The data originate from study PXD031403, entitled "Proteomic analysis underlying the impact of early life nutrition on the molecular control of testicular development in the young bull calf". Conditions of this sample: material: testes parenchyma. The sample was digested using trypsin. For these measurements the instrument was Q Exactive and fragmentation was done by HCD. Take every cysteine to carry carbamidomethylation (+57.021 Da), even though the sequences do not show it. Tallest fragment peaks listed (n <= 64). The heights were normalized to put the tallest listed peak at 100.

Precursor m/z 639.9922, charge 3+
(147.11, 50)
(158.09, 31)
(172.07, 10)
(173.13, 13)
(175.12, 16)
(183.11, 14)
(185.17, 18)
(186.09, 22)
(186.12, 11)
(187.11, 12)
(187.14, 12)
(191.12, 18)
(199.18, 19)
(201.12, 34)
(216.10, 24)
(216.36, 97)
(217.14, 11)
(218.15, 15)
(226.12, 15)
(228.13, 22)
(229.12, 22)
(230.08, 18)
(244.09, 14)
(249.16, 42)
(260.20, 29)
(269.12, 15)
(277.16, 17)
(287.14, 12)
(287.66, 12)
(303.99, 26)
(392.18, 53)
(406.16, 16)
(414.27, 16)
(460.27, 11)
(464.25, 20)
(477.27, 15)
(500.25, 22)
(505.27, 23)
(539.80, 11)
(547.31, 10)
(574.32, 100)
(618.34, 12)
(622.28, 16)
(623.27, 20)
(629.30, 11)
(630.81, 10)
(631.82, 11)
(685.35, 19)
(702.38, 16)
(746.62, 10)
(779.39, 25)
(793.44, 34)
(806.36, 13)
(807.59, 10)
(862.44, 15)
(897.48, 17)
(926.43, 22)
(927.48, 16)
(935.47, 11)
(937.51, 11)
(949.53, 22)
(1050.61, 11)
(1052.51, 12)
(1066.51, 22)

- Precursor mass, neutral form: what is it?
  Subtract 1.00728 from the m/z and multiply the result by 3: 1916.955 Da.

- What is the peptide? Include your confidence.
  IYDILSDNGPQQPSATAK, 0.99

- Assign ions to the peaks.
    147.11 y1
  187.11 y4-NH3^2
  201.12 y2-NH3
  218.15 y2
  249.16 a2
  269.12 int. NGP
  277.16 b2
  287.66 y6^2
  392.18 b3
  464.25 y9^2
  477.27 y5
  505.27 b4
  574.32 y6
  618.34 b5
  685.35 y7-NH3
  702.38 y7

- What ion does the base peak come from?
  Ion y6 is the peak at m/z 574.32: the last 6 residues (PSATAK), charge 1+.

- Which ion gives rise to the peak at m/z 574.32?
  m/z 574.32 represents y6, namely the last 6 residues (PSATAK), charge 1+.

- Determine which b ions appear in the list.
  b2, b3, b4 and b5.

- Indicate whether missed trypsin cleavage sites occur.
  Count: 0.